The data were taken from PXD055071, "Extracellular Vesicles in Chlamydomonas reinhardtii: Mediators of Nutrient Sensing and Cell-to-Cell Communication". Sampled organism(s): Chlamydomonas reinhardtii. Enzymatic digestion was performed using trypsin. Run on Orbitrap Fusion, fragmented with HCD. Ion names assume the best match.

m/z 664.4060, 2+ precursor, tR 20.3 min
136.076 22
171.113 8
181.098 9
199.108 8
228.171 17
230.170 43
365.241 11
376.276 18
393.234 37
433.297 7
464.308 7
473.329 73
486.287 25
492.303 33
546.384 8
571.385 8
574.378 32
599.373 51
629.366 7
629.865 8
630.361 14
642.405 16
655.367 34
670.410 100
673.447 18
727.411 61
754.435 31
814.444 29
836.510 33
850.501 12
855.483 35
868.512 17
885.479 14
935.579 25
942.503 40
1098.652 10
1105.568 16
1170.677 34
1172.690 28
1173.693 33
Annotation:
- y1, 376.276
- y2, 473.329
- y3, 574.378
- y4, 673.447
- y5, 836.510
- y6, 935.579
- b1, 393.234
- b2, 492.303
- b3, 655.367
- b4, 754.435
- b5, 855.483
- a1, 365.241
- a2, 464.308
- Imm-Y, 136.076
- intact tag, 230.170
Ranked matches:
1) [TMT6plex]-YVYVTPK[TMT6plex], high, 99%
Formula: C59[13C]8H104N10[15N]2O15; Calculated monoisotopic mass: 1326.7953 Da; Mass error: +1.6 ppm; Share of listed intensity explained: 44%; Bond coverage: 6 of 6; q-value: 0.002; Stretches of unproven order: none